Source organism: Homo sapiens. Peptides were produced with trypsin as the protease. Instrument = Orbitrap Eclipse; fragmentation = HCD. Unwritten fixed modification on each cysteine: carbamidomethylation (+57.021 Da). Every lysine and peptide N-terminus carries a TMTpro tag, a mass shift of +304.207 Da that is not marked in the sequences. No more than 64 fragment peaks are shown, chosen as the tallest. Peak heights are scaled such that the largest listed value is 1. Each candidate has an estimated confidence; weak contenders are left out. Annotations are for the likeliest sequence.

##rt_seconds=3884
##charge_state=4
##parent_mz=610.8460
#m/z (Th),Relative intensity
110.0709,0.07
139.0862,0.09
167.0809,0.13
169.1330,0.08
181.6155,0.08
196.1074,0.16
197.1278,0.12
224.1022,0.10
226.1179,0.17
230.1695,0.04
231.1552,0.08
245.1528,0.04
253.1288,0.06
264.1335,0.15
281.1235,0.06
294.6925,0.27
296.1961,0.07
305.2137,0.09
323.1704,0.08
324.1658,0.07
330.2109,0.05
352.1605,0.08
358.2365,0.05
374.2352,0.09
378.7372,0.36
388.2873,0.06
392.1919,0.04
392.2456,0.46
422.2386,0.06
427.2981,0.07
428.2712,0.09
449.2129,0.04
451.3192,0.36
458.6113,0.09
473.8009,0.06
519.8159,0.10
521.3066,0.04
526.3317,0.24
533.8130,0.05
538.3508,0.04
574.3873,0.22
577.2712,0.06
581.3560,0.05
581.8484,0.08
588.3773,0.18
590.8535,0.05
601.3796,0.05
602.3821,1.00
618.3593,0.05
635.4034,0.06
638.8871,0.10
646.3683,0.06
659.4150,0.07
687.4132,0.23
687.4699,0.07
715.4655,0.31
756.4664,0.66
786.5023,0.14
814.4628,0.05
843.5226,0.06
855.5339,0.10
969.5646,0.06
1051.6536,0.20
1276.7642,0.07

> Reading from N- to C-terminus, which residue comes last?
Residue: lysine (K).

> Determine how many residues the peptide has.
18 residues.

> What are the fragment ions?
451.3192 [y1], 588.3773 [y2], 294.6925 [y2++], 659.4150 [y3], 330.2109 [y3++], 756.4664 [y4], 378.7372 [y4++], 855.5339 [y5], 428.2712 [y5++], 1051.6536 [y7], 526.3317 [y7++], 1276.7642 [y9], 638.8871 [y9++], 687.4132 [y10++], 458.6113 [y10+++], 392.2456 [b1], 602.3821 [b3], 715.4655 [b4], 786.5023 [b5], 843.5226 [b6], 581.8484 [y8-NH3++], 814.4628 [y14-H3PO4++], 969.5646 [b8-H3PO4], 574.3873 [a3], 687.4699 [a4], 169.1330 [int(PV-CO)], 197.1278 [int(PV)], 226.1179 [int(PQ)], 296.1961 [int(PVV)], 323.1704 [int(PPQ)], 422.2386 [int(PQPV)], 521.3066 [int(PQPVV)], 618.3593 [int(PPQPVV)], 110.0709 [H immonium], 305.2137 [tag ion]

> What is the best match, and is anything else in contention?
#1 SPLLAGGS(ph)PPQPVVPAHK (confidence 0.99)

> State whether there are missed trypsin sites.
Zero missed sites.